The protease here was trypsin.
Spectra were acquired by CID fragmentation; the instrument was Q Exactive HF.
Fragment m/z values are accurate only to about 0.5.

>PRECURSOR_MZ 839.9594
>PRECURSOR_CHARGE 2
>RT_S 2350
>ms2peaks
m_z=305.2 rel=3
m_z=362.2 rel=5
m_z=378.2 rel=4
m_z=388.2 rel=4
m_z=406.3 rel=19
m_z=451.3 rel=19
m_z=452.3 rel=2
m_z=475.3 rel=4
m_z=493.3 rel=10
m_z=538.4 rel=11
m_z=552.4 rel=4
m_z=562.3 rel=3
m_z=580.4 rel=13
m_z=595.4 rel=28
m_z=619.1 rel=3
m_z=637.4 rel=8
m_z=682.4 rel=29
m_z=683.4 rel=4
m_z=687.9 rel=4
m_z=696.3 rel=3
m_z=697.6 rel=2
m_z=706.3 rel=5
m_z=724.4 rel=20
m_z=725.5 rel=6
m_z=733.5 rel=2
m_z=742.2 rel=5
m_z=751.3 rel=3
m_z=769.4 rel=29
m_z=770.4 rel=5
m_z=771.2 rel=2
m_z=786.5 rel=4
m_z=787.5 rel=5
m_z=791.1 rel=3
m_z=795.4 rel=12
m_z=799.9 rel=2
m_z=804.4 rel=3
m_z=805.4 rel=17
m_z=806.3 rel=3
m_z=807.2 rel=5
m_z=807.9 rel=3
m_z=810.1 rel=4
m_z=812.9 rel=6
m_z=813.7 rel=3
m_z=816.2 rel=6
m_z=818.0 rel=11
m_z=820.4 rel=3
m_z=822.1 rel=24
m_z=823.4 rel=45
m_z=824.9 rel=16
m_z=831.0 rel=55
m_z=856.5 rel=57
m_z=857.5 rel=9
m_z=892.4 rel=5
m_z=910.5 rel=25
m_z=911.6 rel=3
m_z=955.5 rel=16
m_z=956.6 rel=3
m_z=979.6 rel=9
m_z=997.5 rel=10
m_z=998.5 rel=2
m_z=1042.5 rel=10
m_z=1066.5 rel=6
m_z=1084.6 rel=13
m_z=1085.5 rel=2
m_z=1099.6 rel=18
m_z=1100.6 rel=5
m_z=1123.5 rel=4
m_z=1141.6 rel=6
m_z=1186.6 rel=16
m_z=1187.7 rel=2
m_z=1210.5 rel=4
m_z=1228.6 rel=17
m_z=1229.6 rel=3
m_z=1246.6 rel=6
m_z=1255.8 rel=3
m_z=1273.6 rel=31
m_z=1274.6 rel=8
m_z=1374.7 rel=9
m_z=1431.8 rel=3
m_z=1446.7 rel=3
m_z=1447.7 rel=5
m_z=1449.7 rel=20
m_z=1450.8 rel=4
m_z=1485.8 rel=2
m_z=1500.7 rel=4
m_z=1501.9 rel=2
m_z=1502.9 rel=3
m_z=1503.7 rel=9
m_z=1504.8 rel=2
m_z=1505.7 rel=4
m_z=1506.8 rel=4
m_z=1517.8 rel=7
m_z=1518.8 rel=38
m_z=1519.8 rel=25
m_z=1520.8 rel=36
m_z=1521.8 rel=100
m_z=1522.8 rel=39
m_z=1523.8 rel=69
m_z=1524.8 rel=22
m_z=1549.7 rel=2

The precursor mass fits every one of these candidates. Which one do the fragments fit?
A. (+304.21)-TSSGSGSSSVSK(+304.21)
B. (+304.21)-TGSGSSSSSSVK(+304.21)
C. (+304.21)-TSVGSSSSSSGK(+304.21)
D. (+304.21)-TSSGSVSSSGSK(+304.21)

D fits best. Totals of matched b and y ions: 14 for A, 9 for B, 15 for C and 22 for D.

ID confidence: firm
Peaks accounted for: 378.2 = a(1) | 406.3 = b(1) | 451.3 = y(1) | 452.3 = y(1) isotope | 475.3 = b(2)-H2O | 493.3 = b(2) | 538.4 = y(2) | 552.4 = a(3) | 562.3 = b(3)-H2O | 580.4 = b(3) | 595.4 = y(3) | 637.4 = b(4) | 682.4 = y(4) | 683.4 = y(4) isotope | 696.3 = a(5) | 706.3 = b(5)-H2O | 724.4 = b(5) | 725.5 = b(5) isotope | 769.4 = y(5) | 770.4 = y(5) isotope | 795.4 = a(6) | 805.4 = b(6)-H2O | 806.3 = b(6)-H2O isotope | 823.4 = b(6) | 831.0 = precursor-H2O^2 | 856.5 = y(6) | 857.5 = y(6) isotope | 892.4 = b(7)-H2O | 910.5 = b(7) | 911.6 = b(7) isotope | 955.5 = y(7) | 956.6 = y(7) isotope | 979.6 = b(8)-H2O | 997.5 = b(8) | 998.5 = b(8) isotope | 1042.5 = y(8) | 1066.5 = b(9)-H2O | 1084.6 = b(9) | 1085.5 = b(9) isotope | 1099.6 = y(9) | 1100.6 = y(9) isotope | 1123.5 = b(10)-H2O | 1141.6 = b(10) | 1186.6 = y(10) | 1187.7 = y(10) isotope | 1228.6 = b(11) | 1229.6 = b(11) isotope | 1273.6 = y(11) | 1274.6 = y(11) isotope